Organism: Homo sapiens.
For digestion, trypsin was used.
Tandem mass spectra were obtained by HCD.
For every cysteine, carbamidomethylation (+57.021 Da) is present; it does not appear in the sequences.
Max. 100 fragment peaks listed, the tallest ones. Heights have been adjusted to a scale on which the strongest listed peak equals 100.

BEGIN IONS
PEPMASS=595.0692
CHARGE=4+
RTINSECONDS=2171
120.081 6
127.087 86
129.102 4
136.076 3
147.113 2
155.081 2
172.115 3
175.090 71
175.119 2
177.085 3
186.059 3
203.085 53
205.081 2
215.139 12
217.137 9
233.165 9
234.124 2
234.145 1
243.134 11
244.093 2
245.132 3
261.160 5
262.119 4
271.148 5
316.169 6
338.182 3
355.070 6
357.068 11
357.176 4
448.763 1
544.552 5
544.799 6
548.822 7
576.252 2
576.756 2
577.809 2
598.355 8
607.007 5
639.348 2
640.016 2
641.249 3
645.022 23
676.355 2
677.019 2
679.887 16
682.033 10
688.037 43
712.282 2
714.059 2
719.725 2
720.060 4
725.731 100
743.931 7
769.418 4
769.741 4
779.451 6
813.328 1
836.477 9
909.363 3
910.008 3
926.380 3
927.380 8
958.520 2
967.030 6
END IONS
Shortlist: {"AMIENFNAKYVSLHVRKSNR": "99%"}
Calculated mass: 2376.2485 Da
Explained intensity: 69%
Measured neutral mass: 2376.248 Da
Explained peaks: 725.731 y18^3, 175.090 a2, 203.085 b2, 688.037 y17^3, 645.022 y16^3, 679.887 y11^2, 215.139 internal-IE-CO, 243.134 internal-IE, 217.137 internal-MI-CO, 836.477 y14^2, 598.355 y10^2, 548.822 y9^2, 743.931 y12^2, 120.081 imm(F), 316.169 b3, 967.030 y16^2, 779.451 y13^2, 544.799 y18^4 iso1, 607.007 y15^3, 544.552 y18^4, 357.176 internal-IEN, 262.119 internal-NF, 769.418 y19^3, 245.132 internal-MI, 338.182 internal-SLH, 910.008 y15^2, 136.076 imm(Y), 175.119 y1, 958.520 y16-NH3^2, 234.124 internal-NF-CO, 244.093 internal-EN, 448.763 y7^2